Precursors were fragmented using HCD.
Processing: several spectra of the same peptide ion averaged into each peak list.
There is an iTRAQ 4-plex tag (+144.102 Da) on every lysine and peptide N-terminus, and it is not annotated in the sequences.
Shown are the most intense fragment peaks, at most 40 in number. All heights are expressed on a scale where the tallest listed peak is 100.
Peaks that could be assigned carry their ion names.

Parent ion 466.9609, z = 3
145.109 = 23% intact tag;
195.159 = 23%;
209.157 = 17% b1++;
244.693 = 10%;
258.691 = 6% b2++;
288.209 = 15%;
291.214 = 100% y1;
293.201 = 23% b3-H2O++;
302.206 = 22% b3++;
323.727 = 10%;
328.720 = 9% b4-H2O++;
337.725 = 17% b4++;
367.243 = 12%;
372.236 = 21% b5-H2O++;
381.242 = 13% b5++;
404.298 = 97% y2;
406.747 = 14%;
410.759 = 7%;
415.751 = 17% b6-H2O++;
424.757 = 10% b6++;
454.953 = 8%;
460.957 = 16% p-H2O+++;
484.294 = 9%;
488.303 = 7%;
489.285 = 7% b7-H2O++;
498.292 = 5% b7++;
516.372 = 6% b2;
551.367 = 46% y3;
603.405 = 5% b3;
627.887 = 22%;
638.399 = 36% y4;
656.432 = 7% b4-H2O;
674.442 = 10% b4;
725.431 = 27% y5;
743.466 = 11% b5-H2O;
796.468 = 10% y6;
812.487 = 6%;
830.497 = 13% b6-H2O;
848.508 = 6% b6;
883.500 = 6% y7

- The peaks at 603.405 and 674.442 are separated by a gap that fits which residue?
  A residue mass of 71.037, that of alanine (A), matches the observed gap of 71.037.

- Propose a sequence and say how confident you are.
  KVSASSFIK
Conf.: 99%

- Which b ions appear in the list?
  b1, b2, b3, b4, b5, b6 and b7.